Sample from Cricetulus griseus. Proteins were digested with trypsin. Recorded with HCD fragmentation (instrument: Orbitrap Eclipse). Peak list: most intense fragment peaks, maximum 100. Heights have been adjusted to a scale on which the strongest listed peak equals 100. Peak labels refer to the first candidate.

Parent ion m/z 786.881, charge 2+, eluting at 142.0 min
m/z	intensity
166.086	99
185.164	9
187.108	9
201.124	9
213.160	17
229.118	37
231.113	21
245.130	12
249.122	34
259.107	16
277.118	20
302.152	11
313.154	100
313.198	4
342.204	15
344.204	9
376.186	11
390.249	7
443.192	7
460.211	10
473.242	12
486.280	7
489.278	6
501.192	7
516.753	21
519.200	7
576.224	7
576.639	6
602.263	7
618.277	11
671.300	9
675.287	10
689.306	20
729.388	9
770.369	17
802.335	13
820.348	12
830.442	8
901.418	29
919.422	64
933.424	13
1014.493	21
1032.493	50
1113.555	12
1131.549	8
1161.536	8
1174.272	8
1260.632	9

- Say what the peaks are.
  y1 +F = 166.086, y2 +F = 313.154, y10 = 1113.555, b2 +VS = 187.108, b5 +DTG = 460.211, b7 +SA = 618.277, b8 +G = 675.287, b10 +LM = 919.422, b11 +L = 1032.493, b12 +V = 1131.549, b13 +E = 1260.632, b9-18 = 770.369, b10-18 = 901.418, b11-18 = 1014.493, int. LV-28 = 185.164, int. VE-28 = 201.124, int. LV = 213.160, int. VE = 229.118, int. LM = 245.130, int. EF-28 = 249.122, int. EF-18 = 259.107, int. EF = 277.118, int. GLM = 302.152, int. LVE = 342.204, int. VEF = 376.186, int. MLVE = 473.242

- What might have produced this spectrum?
  VSDTGSAGLMLVEFF 0.99

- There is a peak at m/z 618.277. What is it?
  The annotation at m/z 618.277 is b7, which stands for the first 7 residues (VSDTGSA), charge 1+.

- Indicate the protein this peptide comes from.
  Protein disulfide-isomerase (Pdia3, Q91Z81), residues 39 to 53 (other genes whose proteins hold it: 1).